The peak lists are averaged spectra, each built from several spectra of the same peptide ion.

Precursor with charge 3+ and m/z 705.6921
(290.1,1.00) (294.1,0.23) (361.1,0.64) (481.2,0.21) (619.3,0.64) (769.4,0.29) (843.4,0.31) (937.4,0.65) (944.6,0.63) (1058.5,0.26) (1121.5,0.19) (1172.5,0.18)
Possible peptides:
1) LIDVHEVHDITHSPFAER | 90%
Elemental formula: C94H143N27O29; Monoisotopic mass: 2114.0545 Da; Matched intensity: 63%
Identified fragments: 290.1 = b5^2, 619.3 = y5, 944.6 = y8 or y16^2, 843.4 = y7, 769.4 = y13^2, 1058.5 = b9, 1172.5 = y10

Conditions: Sample species: Zea mays. Fragmented by HCD. MS2 resolution: low (0.5 m/z tolerance).